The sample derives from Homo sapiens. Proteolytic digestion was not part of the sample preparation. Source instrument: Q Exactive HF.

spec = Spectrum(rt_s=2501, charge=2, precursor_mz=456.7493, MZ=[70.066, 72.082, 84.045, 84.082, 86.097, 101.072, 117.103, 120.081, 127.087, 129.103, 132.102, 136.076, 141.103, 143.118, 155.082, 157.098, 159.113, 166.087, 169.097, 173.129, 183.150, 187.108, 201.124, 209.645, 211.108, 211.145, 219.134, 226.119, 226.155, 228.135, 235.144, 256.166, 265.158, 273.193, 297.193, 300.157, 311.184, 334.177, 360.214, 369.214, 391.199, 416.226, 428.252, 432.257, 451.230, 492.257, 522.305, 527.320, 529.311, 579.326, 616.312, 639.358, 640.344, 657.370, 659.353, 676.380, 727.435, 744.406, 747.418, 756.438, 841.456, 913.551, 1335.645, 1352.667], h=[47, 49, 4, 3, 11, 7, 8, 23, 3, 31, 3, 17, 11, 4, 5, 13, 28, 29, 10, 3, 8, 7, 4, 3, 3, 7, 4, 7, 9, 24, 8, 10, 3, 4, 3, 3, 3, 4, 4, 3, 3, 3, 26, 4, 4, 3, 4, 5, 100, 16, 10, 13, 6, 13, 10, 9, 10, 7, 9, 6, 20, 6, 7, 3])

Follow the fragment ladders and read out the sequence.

Since the precursor at m/z 456.7493 has charge 2+, its neutral mass is 911.484 Da.

The y ions, taken from the C-terminus, build up from water plus a proton (19.018):
y1 166.087: +147.069 = F
y3 334.177: +168.090 = a gap that may be A + P (this step gives no order)
y4 391.199: +57.022 = G
y6 616.312: +225.113 = a gap that may be P + Q (this step gives no order)
y7 744.406: +128.094 = K
y8 841.456: +97.050 = P
What is left from the last y ion to MH+: 71.04 = A

The b series goes from the N-terminus, and its starting value is a proton (1.007):
b2 169.097: +168.090 = a gap that may be A + P (this step gives no order)
b3 297.193: +128.096 = K
b5 522.305: +225.112 = a gap that may be P + Q (this step gives no order)
b6 579.326: +57.021 = G
b7 676.380: +97.054 = P
b8 747.418: +71.038 = A
From the final b ion to the full peptide (MH+, water subtracted): 147.06 = F

From these steps alone: APK[225.112]GPAF.

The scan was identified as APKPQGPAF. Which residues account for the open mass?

- PQ: calculated 225.111, observed 225.112
Whole peptide: calculated 911.487 Da, measured 911.484.

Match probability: 0.99
Peaks accounted for:
| m/z | ion |
|---|---|
| 166.087 | y1 |
| 334.177 | y3 |
| 391.199 | y4 |
| 616.312 | y6 |
| 744.406 | y7 |
| 841.456 | y8 |
| 169.097 | b2 |
| 297.193 | b3 |
| 522.305 | b5 |
| 579.326 | b6 |
| 676.380 | b7 |
| 747.418 | b8 |
| 659.353 | b7-NH3 |
| 141.103 | a2 |
| 226.119 | internal GPA |
| 451.230 | internal PQGPA |
| 70.066 | imm P |
| 84.045 | imm Q-NH3 |
| 84.082 | imm K-NH3 |
| 101.072 | imm Q |
| 120.081 | imm F |
Probably co-isolated: GVVQPGRSL/2 at m/z 456.77, with y1 132.102, b2 157.098, y2 219.134, b3 256.166, y4 432.257, y5 529.311, y6 657.370, y7 756.438